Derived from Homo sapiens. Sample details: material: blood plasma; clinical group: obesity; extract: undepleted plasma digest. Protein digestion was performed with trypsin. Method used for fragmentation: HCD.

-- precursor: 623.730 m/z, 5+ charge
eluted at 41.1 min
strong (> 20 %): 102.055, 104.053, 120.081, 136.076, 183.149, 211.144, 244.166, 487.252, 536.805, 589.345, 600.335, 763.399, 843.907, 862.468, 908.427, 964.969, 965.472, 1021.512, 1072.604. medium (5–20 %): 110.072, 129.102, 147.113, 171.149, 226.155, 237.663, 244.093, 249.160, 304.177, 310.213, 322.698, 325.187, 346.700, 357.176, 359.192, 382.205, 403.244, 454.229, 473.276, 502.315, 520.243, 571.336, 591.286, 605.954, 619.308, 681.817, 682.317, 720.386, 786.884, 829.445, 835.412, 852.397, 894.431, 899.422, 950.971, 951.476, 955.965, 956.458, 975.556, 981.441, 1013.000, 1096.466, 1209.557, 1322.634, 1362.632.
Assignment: FRVVSMDENFHPLNELIPLVYIQDPK with an M+1 precursor, probability 0.90
Modified residues: none
Organism: Homo sapiens
Neutral mass: 3113.614 Da (M+1 peak)
Annotation: 147.113: y1, 244.166: y2, 359.192: y3, 487.252: y4, 600.335: y5, 763.399: y6, 382.205: y6++, 862.468: y7, 975.556: y8, 1072.604: y9, 536.805: y9++, 304.177: b2, 403.244: b3, 502.315: b4, 589.345: b5, 720.386: b6, 835.412: b7, 1362.632: b11, 681.817: b11++, 786.884: b13++, 843.907: b14++, 908.427: b15++, 605.954: b15+++, 964.969: b16++, 1021.512: b17++, 129.102: y1-H2O, 226.155: y2-H2O, 571.336: b5-H2O, 899.422: b15-H2O++, 955.965: b16-H2O++, 956.458: b16-NH3++, 1013.000: b17-NH3++, 183.149: int PL-CO, 211.144: int PL, 244.093: int EN, 310.213: int PLV, 325.187: int PLN, 357.176: int LNE, 454.229: int PLNE, 473.276: int PLVY, 520.243: int YIQD, 102.055: imm(E), 104.053: imm(M), 110.072: imm(H), 120.081: imm(F), 136.076: imm(Y), 682.317: b11++ iso1, 965.472: b16++ iso1